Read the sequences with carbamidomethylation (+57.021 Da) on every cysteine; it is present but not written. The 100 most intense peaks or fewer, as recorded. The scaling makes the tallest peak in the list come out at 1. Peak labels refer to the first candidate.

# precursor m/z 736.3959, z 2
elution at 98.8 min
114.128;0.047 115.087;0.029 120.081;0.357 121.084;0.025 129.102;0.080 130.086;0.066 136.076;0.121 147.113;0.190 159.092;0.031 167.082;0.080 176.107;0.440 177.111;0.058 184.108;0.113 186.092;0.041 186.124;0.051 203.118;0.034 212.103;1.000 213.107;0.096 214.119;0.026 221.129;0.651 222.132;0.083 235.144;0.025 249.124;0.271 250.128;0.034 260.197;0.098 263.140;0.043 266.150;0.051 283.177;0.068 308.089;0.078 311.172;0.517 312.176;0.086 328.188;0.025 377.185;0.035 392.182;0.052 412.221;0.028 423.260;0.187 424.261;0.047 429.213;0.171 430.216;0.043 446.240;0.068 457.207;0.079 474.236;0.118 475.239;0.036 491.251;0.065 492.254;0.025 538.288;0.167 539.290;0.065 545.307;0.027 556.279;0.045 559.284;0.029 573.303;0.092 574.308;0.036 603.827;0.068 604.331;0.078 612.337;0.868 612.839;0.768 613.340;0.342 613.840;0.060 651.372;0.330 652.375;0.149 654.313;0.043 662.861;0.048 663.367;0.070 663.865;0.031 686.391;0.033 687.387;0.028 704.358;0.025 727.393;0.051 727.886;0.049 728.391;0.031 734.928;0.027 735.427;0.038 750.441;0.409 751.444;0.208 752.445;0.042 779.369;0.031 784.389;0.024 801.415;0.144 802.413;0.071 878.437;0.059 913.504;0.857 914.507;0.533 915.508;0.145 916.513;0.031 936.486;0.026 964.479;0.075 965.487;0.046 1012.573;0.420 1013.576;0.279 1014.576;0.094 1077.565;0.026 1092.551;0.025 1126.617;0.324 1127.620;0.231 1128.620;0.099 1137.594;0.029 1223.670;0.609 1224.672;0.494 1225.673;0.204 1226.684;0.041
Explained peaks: 147.113 [y1], 260.197 [y2], 423.260 [y3], 538.288 [y4], 651.372 [y5], 750.441 [y6], 913.504 [y7], 1012.573 [y8], 1126.617 [y9], 1223.670 [y10], 612.337 [y10++], 662.861 [y11++], 249.124 [b2], 559.284 [b5], 129.102 [y1-H2O], 130.086 [y1-NH3], 603.827 [y10-NH3++], 221.129 [a2], 727.393 [p-H2O++], 184.108 [internal PN-CO], 186.124 [internal NV-CO], 212.103 [internal PN], 214.119 [internal NV], 235.144 [internal VY-CO], 263.140 [internal VY], 311.172 [internal PNV], 328.188 [internal VLD], 377.185 [internal NVY], 392.182 [internal LDY], 412.221 [internal TPNV], 474.236 [internal PNVY], 491.251 [internal YVLD], 573.303 [internal PNVYV], 686.391 [internal PNVYVL], 120.081 [imm. F], 136.076 [imm. Y], 121.084 [imm. F M+1], 213.107 [internal PN M+1], 222.132 [a2 M+1], 250.128 [b2 M+1], 312.176 [internal PNV M+1], 424.261 [y3 M+1], 475.239 [internal PNVY M+1], 492.254 [internal YVLD M+1], 539.290 [y4 M+1], 574.308 [internal PNVYV M+1], 604.331 [y10-NH3++ M+1], 612.839 [y10++ M+1], 613.340 [y10++ M+2], 613.840 [y10++ M+3], 652.375 [y5 M+1], 663.367 [y11++ M+1], 663.865 [y11++ M+2], 751.444 [y6 M+1], 752.445 [y6 M+2], 914.507 [y7 M+1], 915.508 [y7 M+2], 916.513 [y7 M+3], 1013.576 [y8 M+1], 1014.576 [y8 M+2], 1127.620 [y9 M+1], 1128.620 [y9 M+2], 1224.672 [y10 M+1], 1225.673 [y10 M+2], 1226.684 [y10 M+3]
First choice: FTPNVYVLDYLK (prob. 99%)
Modifications: none
Molecular formula: C72H106N14O19
Calculated monoisotopic mass: 1470.7759 Da
Precursor mass error: +0.9 ppm
Measured neutral mass: 1470.777 Da
Residues whose order the peaks leave open: none

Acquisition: Experimental condition: organism: Ixodes scapularis; material: saliva. Enzyme used for proteolysis: trypsin. Acquisition instrument: Q Exactive.